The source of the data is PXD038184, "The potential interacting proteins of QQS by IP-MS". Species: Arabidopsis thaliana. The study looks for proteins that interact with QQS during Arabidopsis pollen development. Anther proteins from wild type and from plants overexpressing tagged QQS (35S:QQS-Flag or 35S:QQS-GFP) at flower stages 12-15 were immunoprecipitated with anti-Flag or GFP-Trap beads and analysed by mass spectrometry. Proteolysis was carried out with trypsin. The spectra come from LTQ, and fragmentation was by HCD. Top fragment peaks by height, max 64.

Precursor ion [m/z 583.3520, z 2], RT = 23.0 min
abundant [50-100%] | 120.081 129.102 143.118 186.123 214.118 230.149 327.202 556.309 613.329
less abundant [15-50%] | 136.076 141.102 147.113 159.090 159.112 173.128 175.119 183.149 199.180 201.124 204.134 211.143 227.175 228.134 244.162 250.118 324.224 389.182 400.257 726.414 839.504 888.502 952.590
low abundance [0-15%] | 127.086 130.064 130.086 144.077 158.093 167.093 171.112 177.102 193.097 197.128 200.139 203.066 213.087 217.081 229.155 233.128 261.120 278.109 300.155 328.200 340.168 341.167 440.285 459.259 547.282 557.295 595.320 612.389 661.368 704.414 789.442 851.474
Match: (cam)-GVLLIGPPGTGK
How sure: 70%
Precursor neutral mass: 1164.689 Da
Fragment ions: y(1) = 147.11, y(2) = 204.13, y(5) = 459.26, y(6) = 556.31, y(7) = 613.33, y(8) = 726.41, y(9) = 839.50, y(10) = 952.59, b(2) = 214.12, b(3) = 327.20, b(4) = 440.29, y(1)-H2O = 129.10, y(1)-NH3 = 130.09, y(7)-H2O = 595.32, a(2) = 186.12